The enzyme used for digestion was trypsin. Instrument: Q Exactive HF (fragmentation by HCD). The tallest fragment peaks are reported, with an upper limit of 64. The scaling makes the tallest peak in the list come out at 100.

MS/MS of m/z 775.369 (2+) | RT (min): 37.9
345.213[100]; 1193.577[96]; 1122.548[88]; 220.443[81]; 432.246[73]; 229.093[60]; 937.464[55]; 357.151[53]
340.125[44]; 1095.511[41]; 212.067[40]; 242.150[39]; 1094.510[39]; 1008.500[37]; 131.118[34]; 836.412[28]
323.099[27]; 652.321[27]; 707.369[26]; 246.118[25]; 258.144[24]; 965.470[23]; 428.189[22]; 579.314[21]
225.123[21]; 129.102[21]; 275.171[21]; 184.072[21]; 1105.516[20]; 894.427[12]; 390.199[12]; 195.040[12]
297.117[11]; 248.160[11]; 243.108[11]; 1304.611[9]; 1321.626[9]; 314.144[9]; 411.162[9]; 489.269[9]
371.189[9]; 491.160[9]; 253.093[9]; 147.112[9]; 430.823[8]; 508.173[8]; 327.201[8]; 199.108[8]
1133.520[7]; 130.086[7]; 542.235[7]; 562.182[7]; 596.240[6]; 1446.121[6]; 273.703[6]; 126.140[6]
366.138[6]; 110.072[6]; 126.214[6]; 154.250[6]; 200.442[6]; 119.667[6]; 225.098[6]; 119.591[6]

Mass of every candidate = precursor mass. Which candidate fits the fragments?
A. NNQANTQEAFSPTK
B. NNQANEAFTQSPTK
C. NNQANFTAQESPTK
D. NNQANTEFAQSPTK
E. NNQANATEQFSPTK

Option E.

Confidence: 0.99
Annotated peaks:
129.102  y1-H2O
130.086  y1-NH3
147.112  y1
199.108  PT internal
212.067  b2-NH3
229.093  b2
243.108  NQ internal
248.160  y2
314.144  NQA internal
327.201  y3-H2O
340.125  b3-NH3
345.213  y3
357.151  b3
411.162  b4-NH3
428.189  b4
432.246  y4
542.235  b5
579.314  y5
596.240  b6-NH3
652.321  y12-H2O^2
707.369  y6
836.412  y7
937.464  y8
1008.500  y9
1105.516  y10-NH3
1122.548  y10
1193.577  y11
1304.611  y12-NH3
1321.626  y12